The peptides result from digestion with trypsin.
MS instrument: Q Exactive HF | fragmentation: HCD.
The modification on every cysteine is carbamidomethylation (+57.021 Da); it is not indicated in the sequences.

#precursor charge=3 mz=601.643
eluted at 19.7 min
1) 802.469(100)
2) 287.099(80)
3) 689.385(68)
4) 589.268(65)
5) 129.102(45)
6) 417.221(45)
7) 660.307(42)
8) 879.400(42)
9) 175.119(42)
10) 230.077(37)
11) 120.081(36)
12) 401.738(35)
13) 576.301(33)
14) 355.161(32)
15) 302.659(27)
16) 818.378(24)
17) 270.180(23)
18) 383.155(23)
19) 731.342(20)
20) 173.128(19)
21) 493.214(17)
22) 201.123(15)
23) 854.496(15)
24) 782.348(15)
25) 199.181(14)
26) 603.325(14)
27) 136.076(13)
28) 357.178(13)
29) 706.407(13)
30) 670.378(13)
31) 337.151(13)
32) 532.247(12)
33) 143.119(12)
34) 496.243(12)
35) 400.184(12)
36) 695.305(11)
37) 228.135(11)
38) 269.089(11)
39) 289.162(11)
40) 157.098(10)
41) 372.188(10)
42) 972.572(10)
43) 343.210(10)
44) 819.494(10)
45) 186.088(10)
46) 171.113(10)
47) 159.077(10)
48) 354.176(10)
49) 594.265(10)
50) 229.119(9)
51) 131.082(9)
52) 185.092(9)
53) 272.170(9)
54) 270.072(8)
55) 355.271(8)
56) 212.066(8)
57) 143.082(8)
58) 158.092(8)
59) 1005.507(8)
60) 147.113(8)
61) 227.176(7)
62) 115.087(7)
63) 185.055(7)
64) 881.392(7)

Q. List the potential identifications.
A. LKEAIDLAMSAAGDGAGGR
Certainty: 99%

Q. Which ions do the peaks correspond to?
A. y1 at 175.12; y3 at 289.16; y5 at 417.22; y6 at 532.25; y7 at 589.27; y8 at 660.31; y9 at 731.34; y10 at 818.38; b6 at 670.38; b8 at 854.50; y1-NH3 at 158.09; int(GAG) at 186.09; int(GDG) at 230.08

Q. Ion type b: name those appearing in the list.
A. b6 and b8.